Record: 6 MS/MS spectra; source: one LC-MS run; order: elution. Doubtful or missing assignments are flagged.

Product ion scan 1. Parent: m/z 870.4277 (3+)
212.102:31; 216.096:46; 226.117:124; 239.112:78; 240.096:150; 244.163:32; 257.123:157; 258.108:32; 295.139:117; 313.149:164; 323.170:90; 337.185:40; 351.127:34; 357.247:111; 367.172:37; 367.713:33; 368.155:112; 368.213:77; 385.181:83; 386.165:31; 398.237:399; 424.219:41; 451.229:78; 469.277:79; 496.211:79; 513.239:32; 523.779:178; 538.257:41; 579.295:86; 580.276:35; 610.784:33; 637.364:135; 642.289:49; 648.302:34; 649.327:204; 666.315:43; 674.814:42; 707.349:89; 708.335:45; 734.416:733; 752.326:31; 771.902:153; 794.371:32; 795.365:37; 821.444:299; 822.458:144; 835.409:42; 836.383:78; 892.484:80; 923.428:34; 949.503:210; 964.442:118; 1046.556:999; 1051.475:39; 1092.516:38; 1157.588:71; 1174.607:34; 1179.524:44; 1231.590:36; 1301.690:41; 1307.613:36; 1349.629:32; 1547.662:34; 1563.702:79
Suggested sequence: GGTPPQQQQ[+0.9840]QQQQQPGASPPAAPGPK
Reliability: 55%
Competing matches: GGTPPQQQ[+0.9840]QQQQQQPGASPPAAPGPK (confidence 25%); GGTPPQQQQQ[+0.9840]QQQQPGASPPAAPGPK (confidence 15%)
The doubt is over which residue is modified.
Annotated peaks (top candidate):
212.102:31 = unassigned; 216.096:46 = b3; 226.117:124 = internal PQ; 239.112:78 = unassigned; 240.096:150 = unassigned; 244.163:32 = y2; 257.123:157 = internal QQ; 258.108:32 = internal QQ[+0.9840]; 295.139:117 = b4-18; 313.149:164 = b4; 323.170:90 = internal PPQ; 337.185:40 = internal PPAA; 351.127:34 = unassigned; 357.247:111 = unassigned; 367.172:37 = unassigned; 367.713:33 = y8(2+); 368.155:112 = unassigned; 368.213:77 = unassigned; 385.181:83 = internal QQQ; 386.165:31 = internal QQQ[+0.9840]; 398.237:399 = y4; 424.219:41 = internal TPPQ; 451.229:78 = internal PPQQ; 469.277:79 = y5; 496.211:79 = unassigned; 513.239:32 = internal QQQQ; 523.779:178 = y12(2+); 538.257:41 = b6; 579.295:86 = y13-17(2+); 580.276:35 = unassigned; 610.784:33 = unassigned; 637.364:135 = y7; 642.289:49 = unassigned; 648.302:34 = b7-18; 649.327:204 = unassigned; 666.315:43 = b7; 674.814:42 = unassigned; 707.349:89 = y15-17(2+); 708.335:45 = unassigned; 734.416:733 = y8; 752.326:31 = unassigned; 771.902:153 = unassigned; 794.371:32 = b8; 795.365:37 = unassigned; 821.444:299 = y9; 822.458:144 = unassigned; 835.409:42 = y17-17(2+); 836.383:78 = unassigned; 892.484:80 = y10; 923.428:34 = b9; 949.503:210 = y11; 964.442:118 = unassigned; 1046.556:999 = y12; 1051.475:39 = b10; 1092.516:38 = unassigned; 1157.588:71 = y13-17; 1174.607:34 = y13; 1179.524:44 = b11; 1231.590:36 = unassigned; 1301.690:41 = unassigned; 1307.613:36 = unassigned; 1349.629:32 = unassigned; 1547.662:34 = unassigned; 1563.702:79 = b14

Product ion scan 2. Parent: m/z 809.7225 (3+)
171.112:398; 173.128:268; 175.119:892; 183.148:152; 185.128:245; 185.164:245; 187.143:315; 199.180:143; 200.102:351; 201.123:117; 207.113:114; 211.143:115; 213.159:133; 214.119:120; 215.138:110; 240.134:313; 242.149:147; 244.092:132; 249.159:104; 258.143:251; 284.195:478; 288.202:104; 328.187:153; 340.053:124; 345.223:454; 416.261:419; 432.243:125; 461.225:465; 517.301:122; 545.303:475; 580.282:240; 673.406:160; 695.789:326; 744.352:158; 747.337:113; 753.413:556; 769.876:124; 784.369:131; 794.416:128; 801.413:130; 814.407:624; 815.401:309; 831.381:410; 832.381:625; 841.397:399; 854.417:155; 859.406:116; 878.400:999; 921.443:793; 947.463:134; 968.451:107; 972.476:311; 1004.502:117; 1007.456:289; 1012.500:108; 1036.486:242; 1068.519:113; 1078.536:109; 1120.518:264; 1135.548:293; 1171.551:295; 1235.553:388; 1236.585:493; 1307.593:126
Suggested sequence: AQFEYDPAKDDLIPC[+47.9847]KEAGIR
Reliability: 35%
Competing matches: -
Annotated peaks:
171.112:398 = unassigned; 173.128:268 = unassigned; 175.119:892 = y1; 183.148:152 = unassigned; 185.128:245 = unassigned; 185.164:245 = unassigned; 187.143:315 = unassigned; 199.180:143 = unassigned; 200.102:351 = b2; 201.123:117 = unassigned; 207.113:114 = unassigned; 211.143:115 = unassigned; 213.159:133 = unassigned; 214.119:120 = unassigned; 215.138:110 = unassigned; 240.134:313 = unassigned; 242.149:147 = internal AGI; 244.092:132 = unassigned; 249.159:104 = unassigned; 258.143:251 = unassigned; 284.195:478 = unassigned; 288.202:104 = y2; 328.187:153 = unassigned; 340.053:124 = unassigned; 345.223:454 = y3; 416.261:419 = y4; 432.243:125 = unassigned; 461.225:465 = y8(2+); 517.301:122 = unassigned; 545.303:475 = y5; 580.282:240 = unassigned; 673.406:160 = unassigned; 695.789:326 = unassigned; 744.352:158 = unassigned; 747.337:113 = unassigned; 753.413:556 = unassigned; 769.876:124 = unassigned; 784.369:131 = unassigned; 794.416:128 = unassigned; 801.413:130 = unassigned; 814.407:624 = unassigned; 815.401:309 = unassigned; 831.381:410 = unassigned; 832.381:625 = unassigned; 841.397:399 = unassigned; 854.417:155 = unassigned; 859.406:116 = unassigned; 878.400:999 = unassigned; 921.443:793 = y8; 947.463:134 = unassigned; 968.451:107 = unassigned; 972.476:311 = unassigned; 1004.502:117 = unassigned; 1007.456:289 = unassigned; 1012.500:108 = unassigned; 1036.486:242 = unassigned; 1068.519:113 = unassigned; 1078.536:109 = unassigned; 1120.518:264 = unassigned; 1135.548:293 = unassigned; 1171.551:295 = unassigned; 1235.553:388 = unassigned; 1236.585:493 = unassigned; 1307.593:126 = unassigned

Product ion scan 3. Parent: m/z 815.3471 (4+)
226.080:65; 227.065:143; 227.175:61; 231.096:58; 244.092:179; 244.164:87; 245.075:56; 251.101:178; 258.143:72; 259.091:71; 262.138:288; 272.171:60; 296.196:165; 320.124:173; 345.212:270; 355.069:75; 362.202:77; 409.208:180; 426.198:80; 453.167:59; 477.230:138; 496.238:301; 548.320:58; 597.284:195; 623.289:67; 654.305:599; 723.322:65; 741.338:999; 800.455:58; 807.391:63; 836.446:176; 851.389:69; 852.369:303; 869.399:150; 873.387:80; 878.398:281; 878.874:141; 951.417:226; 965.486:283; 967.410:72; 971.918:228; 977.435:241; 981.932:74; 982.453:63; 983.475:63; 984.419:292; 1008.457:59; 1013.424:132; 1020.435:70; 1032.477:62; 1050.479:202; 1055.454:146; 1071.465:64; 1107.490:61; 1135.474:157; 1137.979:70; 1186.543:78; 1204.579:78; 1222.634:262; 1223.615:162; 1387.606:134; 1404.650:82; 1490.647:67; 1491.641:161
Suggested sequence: MTVAHM[+15.9949]WFDNQIHEADTTEDQSGTSFDK as its M+1 isotope
Reliability: 65%
Competing matches: -
Annotated peaks:
226.080:65 = unassigned; 227.065:143 = internal ED-18; 227.175:61 = unassigned; 231.096:58 = internal TE; 244.092:179 = internal DQ; 244.164:87 = unassigned; 245.075:56 = internal ED; 251.101:178 = unassigned; 258.143:72 = unassigned; 259.091:71 = unassigned; 262.138:288 = y2; 272.171:60 = unassigned; 296.196:165 = unassigned; 320.124:173 = unassigned; 345.212:270 = unassigned; 355.069:75 = unassigned; 362.202:77 = unassigned; 409.208:180 = y3; 426.198:80 = y8-18(2+); 453.167:59 = internal HEAD; 477.230:138 = unassigned; 496.238:301 = y4; 548.320:58 = unassigned; 597.284:195 = y5; 623.289:67 = unassigned; 654.305:599 = y6; 723.322:65 = y7-18; 741.338:999 = y7; 800.455:58 = unassigned; 807.391:63 = unassigned; 836.446:176 = unassigned; 851.389:69 = y8-18; 852.369:303 = y8-17; 869.399:150 = y8; 873.387:80 = unassigned; 878.398:281 = unassigned; 878.874:141 = b14(2+); 951.417:226 = unassigned; 965.486:283 = unassigned; 967.410:72 = y9-17; 971.918:228 = b16(2+); 977.435:241 = unassigned; 981.932:74 = unassigned; 982.453:63 = unassigned; 983.475:63 = unassigned; 984.419:292 = y9; 1008.457:59 = unassigned; 1013.424:132 = b17-18(2+); 1020.435:70 = b8; 1032.477:62 = unassigned; 1050.479:202 = unassigned; 1055.454:146 = unassigned; 1071.465:64 = b9-64; 1107.490:61 = unassigned; 1135.474:157 = b9; 1137.979:70 = unassigned; 1186.543:78 = unassigned; 1204.579:78 = unassigned; 1222.634:262 = unassigned; 1223.615:162 = unassigned; 1387.606:134 = unassigned; 1404.650:82 = unassigned; 1490.647:67 = b12; 1491.641:161 = b12 13C

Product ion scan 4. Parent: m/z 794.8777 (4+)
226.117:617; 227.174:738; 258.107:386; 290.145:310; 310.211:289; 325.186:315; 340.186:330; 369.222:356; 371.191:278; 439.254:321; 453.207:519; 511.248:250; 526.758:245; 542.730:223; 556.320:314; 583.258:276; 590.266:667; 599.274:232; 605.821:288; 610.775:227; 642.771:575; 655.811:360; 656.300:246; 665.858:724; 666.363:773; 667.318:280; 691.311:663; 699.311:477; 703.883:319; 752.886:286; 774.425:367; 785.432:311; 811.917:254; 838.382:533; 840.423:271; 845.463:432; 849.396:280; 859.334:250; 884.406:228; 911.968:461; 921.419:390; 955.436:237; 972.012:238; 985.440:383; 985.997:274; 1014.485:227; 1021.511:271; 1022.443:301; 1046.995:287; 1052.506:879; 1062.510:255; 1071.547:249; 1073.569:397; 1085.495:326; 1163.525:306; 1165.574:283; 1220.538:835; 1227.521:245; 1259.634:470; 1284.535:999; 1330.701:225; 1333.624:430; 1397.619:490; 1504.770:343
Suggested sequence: LLEM[+31.9898]NLMHAPQVADAILGNQM[+15.9949]FTHYDR
Reliability: 45%
Competing matches: LLEMNLM[+31.9898]HAPQVADAILGNQM[+15.9949]FTHYDR (confidence 40%)
The doubt is over which residue is modified.
Annotated peaks (top candidate):
226.117:617 = unassigned; 227.174:738 = b2; 258.107:386 = internal ADA; 290.145:310 = y2; 310.211:289 = unassigned; 325.186:315 = internal PQV; 340.186:330 = unassigned; 369.222:356 = unassigned; 371.191:278 = internal ADAI; 439.254:321 = unassigned; 453.207:519 = y3; 511.248:250 = internal PQVAD; 526.758:245 = unassigned; 542.730:223 = unassigned; 556.320:314 = unassigned; 583.258:276 = unassigned; 590.266:667 = y4; 599.274:232 = unassigned; 605.821:288 = unassigned; 610.775:227 = y10-64(2+); 642.771:575 = y10(2+); 655.811:360 = b11(2+); 656.300:246 = unassigned; 665.858:724 = unassigned; 666.363:773 = unassigned; 667.318:280 = y11-64(2+); 691.311:663 = y5; 699.311:477 = y11(2+); 703.883:319 = unassigned; 752.886:286 = unassigned; 774.425:367 = unassigned; 785.432:311 = unassigned; 811.917:254 = unassigned; 838.382:533 = y6; 840.423:271 = unassigned; 845.463:432 = unassigned; 849.396:280 = unassigned; 859.334:250 = unassigned; 884.406:228 = y15(2+); 911.968:461 = unassigned; 921.419:390 = y7-64; 955.436:237 = unassigned; 972.012:238 = unassigned; 985.440:383 = unassigned; 985.997:274 = unassigned; 1014.485:227 = unassigned; 1021.511:271 = unassigned; 1022.443:301 = unassigned; 1046.995:287 = unassigned; 1052.506:879 = unassigned; 1062.510:255 = unassigned; 1071.547:249 = unassigned; 1073.569:397 = unassigned; 1085.495:326 = unassigned; 1163.525:306 = unassigned; 1165.574:283 = unassigned; 1220.538:835 = y10-64; 1227.521:245 = y9; 1259.634:470 = unassigned; 1284.535:999 = y10; 1330.701:225 = unassigned; 1333.624:430 = y11-64; 1397.619:490 = y11; 1504.770:343 = unassigned

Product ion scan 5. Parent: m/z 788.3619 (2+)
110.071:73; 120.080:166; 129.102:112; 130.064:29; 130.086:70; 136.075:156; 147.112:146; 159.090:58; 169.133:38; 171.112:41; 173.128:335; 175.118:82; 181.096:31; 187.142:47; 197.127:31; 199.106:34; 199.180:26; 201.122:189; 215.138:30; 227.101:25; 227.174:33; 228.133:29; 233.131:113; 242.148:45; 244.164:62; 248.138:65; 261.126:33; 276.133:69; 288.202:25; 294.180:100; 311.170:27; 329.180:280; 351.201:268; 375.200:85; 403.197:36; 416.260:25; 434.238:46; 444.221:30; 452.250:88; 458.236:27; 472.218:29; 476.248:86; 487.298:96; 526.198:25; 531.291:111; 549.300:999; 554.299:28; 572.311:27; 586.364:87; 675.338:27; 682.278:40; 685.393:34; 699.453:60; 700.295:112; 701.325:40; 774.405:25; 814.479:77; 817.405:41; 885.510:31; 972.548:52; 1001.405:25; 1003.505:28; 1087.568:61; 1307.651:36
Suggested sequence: SIQFVDWC[+47.9847]PTGFK
Reliability: 90%
Competing matches: -
Precursor mass error: +1.1 ppm
Bonds covered: 10 of 12
Annotated peaks:
110.071:73 = unassigned; 120.080:166 = imm F; 129.102:112 = y1-18; 130.064:29 = unassigned; 130.086:70 = y1-17; 136.075:156 = unassigned; 147.112:146 = y1; 159.090:58 = imm W; 169.133:38 = unassigned; 171.112:41 = internal PT-28; 173.128:335 = a2; 175.118:82 = unassigned; 181.096:31 = internal PT-18; 187.142:47 = unassigned; 197.127:31 = unassigned; 199.106:34 = internal PT; 199.180:26 = unassigned; 201.122:189 = b2; 215.138:30 = unassigned; 227.101:25 = unassigned; 227.174:33 = unassigned; 228.133:29 = unassigned; 233.131:113 = unassigned; 242.148:45 = internal IQ; 244.164:62 = unassigned; 248.138:65 = internal QF-28; 261.126:33 = unassigned; 276.133:69 = internal QF; 288.202:25 = unassigned; 294.180:100 = y2; 311.170:27 = b3-18; 329.180:280 = b3; 351.201:268 = y3; 375.200:85 = internal QFV; 403.197:36 = internal PTGF; 416.260:25 = unassigned; 434.238:46 = y4-18; 444.221:30 = unassigned; 452.250:88 = y4; 458.236:27 = b4-18; 472.218:29 = unassigned; 476.248:86 = b4; 487.298:96 = unassigned; 526.198:25 = unassigned; 531.291:111 = y5-18; 549.300:999 = y5; 554.299:28 = unassigned; 572.311:27 = unassigned; 586.364:87 = unassigned; 675.338:27 = unassigned; 682.278:40 = y6-18; 685.393:34 = unassigned; 699.453:60 = unassigned; 700.295:112 = y6; 701.325:40 = unassigned; 774.405:25 = unassigned; 814.479:77 = unassigned; 817.405:41 = unassigned; 885.510:31 = unassigned; 972.548:52 = unassigned; 1001.405:25 = y8; 1003.505:28 = unassigned; 1087.568:61 = unassigned; 1307.651:36 = unassigned

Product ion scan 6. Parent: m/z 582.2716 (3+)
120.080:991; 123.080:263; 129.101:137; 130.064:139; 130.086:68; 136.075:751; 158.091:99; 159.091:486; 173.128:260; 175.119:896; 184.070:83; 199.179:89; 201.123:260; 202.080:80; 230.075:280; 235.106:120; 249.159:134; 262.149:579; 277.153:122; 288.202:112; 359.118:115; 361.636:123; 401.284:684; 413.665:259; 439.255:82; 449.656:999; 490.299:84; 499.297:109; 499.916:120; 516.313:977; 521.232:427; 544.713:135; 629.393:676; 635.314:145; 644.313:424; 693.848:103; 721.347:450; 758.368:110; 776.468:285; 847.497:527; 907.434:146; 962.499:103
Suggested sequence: NDEVSSLDAFLDLIR with a calcium ion in place of two protons (+37.947 Da) (unlocalised)
Reliability: 90%
Competing matches: -
Annotated peaks:
120.080:991 = imm F; 123.080:263 = unassigned; 129.101:137 = unassigned; 130.064:139 = unassigned; 130.086:68 = unassigned; 136.075:751 = unassigned; 158.091:99 = y1-17; 159.091:486 = unassigned; 173.128:260 = internal SL-28; 175.119:896 = y1; 184.070:83 = unassigned; 199.179:89 = unassigned; 201.123:260 = internal SL; 202.080:80 = a2; 230.075:280 = b2; 235.106:120 = unassigned; 249.159:134 = unassigned; 262.149:579 = unassigned; 277.153:122 = unassigned; 288.202:112 = y2; 359.118:115 = b3; 361.636:123 = unassigned; 401.284:684 = y3; 413.665:259 = unassigned; 439.255:82 = unassigned; 449.656:999 = unassigned; 490.299:84 = unassigned; 499.297:109 = unassigned; 499.916:120 = unassigned; 516.313:977 = y4; 521.232:427 = unassigned; 544.713:135 = unassigned; 629.393:676 = y5; 635.314:145 = y11-18(2+); 644.313:424 = y11(2+); 693.848:103 = y12(2+); 721.347:450 = unassigned; 758.368:110 = y13(2+); 776.468:285 = y6; 847.497:527 = y7; 907.434:146 = unassigned; 962.499:103 = unassigned

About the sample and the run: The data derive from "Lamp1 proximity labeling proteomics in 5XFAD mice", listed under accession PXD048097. Source species: Mus musculus. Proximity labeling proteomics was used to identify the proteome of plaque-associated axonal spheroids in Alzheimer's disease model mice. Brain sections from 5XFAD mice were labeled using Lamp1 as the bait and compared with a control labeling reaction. Protease used: trypsin. Instrument: Q Exactive; fragmentation: HCD.